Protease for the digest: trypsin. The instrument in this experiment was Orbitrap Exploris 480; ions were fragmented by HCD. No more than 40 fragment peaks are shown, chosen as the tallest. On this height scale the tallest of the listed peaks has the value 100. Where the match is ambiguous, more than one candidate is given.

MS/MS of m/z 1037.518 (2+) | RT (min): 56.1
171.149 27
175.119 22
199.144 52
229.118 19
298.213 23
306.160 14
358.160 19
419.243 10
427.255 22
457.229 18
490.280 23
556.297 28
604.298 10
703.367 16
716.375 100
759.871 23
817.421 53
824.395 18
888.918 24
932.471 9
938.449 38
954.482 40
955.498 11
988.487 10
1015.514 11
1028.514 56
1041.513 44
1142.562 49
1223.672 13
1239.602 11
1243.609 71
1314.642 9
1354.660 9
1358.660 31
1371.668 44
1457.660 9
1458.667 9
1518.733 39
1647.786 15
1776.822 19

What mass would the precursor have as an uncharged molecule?
A neutral mass of 2073.021 Da follows from (m/z − 1.00728) × 2.

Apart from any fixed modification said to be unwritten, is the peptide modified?
No, none.

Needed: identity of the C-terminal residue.
Residue: arginine (R).

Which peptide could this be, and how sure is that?
1) VVVEEFQTTSHTPEALMR: 99%

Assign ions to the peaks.
a2 (171.149) | y1 (175.119) | b2 (199.144) | internal VE (229.118) | b3 (298.213) | y2 (306.160) | internal VEE (358.160) | y3 (419.243) | b4 (427.255) | internal VVEE (457.229) | y4 (490.280) | b5 (556.297) | b6 (703.367) | y6 (716.375) | y13 2+ (759.871) | y7 (817.421) | y14 2+ (824.395) | y15 2+ (888.918) | b8 (932.471) | y16 2+ (938.449) | y8 (954.482) | b9-H2O (1015.514) | precursor-H2O 2+ (1028.514) | y9 (1041.513) | y10 (1142.562) | b11-H2O (1239.602) | y11 (1243.609) | b12 (1358.660) | y12 (1371.668) | y13 (1518.733) | y14 (1647.786) | y15 (1776.822)

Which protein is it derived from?
Outer membrane protein assembly factor BamD (bamD, A1BAK5), residues 197 to 214.

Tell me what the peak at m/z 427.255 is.
That peak, m/z 427.255, is b4: the first 4 residues (VVVE), charge 1+.